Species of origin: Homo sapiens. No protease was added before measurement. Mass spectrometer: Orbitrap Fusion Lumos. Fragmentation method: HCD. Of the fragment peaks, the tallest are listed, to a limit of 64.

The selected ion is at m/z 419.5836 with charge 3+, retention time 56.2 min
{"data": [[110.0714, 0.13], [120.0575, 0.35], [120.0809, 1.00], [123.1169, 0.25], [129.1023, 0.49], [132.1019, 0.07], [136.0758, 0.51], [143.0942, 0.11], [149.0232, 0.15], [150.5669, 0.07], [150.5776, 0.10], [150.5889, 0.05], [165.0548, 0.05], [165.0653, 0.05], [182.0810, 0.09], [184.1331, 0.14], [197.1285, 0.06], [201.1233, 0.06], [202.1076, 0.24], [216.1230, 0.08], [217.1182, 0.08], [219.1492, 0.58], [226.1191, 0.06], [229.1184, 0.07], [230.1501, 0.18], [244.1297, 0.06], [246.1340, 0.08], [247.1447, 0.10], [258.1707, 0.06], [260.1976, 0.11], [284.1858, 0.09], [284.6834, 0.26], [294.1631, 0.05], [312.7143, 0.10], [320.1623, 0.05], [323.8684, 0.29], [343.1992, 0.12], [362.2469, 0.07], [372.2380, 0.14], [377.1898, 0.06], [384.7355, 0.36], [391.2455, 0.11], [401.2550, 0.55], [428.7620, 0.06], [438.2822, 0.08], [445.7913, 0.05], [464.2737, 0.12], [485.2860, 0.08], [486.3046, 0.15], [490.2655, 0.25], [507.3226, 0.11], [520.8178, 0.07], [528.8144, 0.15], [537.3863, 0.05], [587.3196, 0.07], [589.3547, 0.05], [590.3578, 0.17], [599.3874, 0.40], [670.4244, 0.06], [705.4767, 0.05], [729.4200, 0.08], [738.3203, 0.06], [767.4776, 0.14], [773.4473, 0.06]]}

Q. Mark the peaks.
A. {"120.0809": "imm(F)", "217.1182": "y(2)", "219.1492": "a(2)", "247.1447": "b(2)", "294.1631": "b(5)^2", "343.1992": "internal-VKD", "438.2822": "internal-PALR", "464.2737": "b(8)^2", "486.3046": "y(4)", "490.2655": "b(4)", "520.8178": "b(9)^2", "587.3196": "b(5)", "599.3874": "y(5)", "670.4244": "y(6)", "767.4776": "y(7)"}

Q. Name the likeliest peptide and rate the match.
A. FVKDPALRLPT
Certainty: 99%
Other contenders: n/a

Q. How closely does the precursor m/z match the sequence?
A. Theory gives m/z 419.5836; the error is then +0.1 ppm.

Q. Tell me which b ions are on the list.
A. b2, b4, b5, b8 and b9.

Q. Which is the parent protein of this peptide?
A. Alanine--glyoxylate aminotransferase (AGXT, P21549), residues 310 to 320.

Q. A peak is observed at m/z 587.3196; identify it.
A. m/z 587.3196 = b(5); the first 5 residues (FVKDP), charge 1+.